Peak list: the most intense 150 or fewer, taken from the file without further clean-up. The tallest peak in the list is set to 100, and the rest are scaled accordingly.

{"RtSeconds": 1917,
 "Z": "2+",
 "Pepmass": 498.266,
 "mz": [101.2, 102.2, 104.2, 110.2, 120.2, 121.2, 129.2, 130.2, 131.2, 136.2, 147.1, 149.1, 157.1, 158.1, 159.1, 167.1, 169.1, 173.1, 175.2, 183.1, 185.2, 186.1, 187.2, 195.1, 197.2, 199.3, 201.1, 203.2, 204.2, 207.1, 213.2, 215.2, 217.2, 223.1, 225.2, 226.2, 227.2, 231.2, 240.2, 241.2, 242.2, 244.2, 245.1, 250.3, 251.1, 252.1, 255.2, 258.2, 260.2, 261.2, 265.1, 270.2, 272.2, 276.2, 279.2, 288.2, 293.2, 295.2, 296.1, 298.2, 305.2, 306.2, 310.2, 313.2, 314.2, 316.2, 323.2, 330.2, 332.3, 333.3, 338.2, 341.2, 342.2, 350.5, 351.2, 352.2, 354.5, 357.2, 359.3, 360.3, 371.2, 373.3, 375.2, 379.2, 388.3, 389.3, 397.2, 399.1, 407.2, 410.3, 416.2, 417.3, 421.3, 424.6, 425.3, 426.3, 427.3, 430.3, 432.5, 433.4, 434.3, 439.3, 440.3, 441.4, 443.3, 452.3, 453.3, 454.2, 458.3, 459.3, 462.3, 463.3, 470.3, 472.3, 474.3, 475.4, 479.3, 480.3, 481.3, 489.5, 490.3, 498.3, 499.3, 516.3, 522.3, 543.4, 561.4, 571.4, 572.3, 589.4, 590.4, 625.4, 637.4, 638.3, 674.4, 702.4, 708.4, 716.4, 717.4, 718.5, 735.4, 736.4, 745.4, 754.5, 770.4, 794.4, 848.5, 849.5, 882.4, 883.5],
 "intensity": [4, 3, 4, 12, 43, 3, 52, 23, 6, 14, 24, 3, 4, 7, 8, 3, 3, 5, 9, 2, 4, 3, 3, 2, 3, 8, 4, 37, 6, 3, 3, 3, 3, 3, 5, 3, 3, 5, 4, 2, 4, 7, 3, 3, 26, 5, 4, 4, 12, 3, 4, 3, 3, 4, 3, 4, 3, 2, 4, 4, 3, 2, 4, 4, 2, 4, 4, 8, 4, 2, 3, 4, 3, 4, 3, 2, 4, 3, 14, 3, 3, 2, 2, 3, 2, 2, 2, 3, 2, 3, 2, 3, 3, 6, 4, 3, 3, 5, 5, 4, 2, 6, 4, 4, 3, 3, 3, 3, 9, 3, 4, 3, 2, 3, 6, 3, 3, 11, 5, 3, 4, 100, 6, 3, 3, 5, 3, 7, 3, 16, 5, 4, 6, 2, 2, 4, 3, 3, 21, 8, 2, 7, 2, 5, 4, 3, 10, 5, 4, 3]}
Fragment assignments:
- 147.1: y1 +K
- 260.2: y2 +L
- 359.3: y3 +V
- 474.3: y4 +D
- 589.4: y5 +D
- 717.4: y6 +K
- 848.5: y7 +M
- 279.2: b2 +FM
- 407.2: b3 +K
- 522.3: b4 +D
- 637.4: b5 +D
- 736.4: b6 +V
- 129.2: y1-H2O
- 242.2: y2-H2O
- 341.2: y3-H2O
- 571.4: y5-H2O
- 389.3: b3-H2O
- 251.1: a2
- 379.2: a3
- 104.2: Imm-M
- 360.3: y3 isotope
- 590.4: y5 isotope
- 638.3: b5 isotope
- 718.5: y6 isotope
Candidate sequences:
1. FMKDDVLK	0.99
Modifications: none
Calculated monoisotopic mass: 994.5158 Da
Matched intensity: 26%
Bonds covered: 7 of 7
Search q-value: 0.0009
Source protein: Alkyldihydroxyacetonephosphate synthase (O97157)
Precursor neutral mass: 994.517 Da
Residues whose order the peaks leave open: none

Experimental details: Sample: Trypanosoma brucei. The study asks how the organizer protein RESC14 shapes protein interactions within the RNA editing substrate binding complex in Trypanosoma brucei mitochondria. RESC6 and RESC8 were TurboID-tagged in a RESC14 RNAi background, biotinylated mitochondrial proteins were pulled down with streptavidin, and the parental 29-13 cells served as the negative control. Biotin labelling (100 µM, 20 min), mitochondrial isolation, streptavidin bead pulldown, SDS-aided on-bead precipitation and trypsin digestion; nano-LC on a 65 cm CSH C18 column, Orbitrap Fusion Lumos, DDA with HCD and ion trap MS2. Sample details: strain: procyclic form 29-13; material: mitochondrial extract; extract: streptavidin pulldown of biotinylated proteins; genotype: RESC8-TurboID, RESC14 RNAi. Digestion: trypsin. MS/MS on Orbitrap Fusion Lumos, fragmentation by HCD. Fragment tolerance: 0.5 m/z.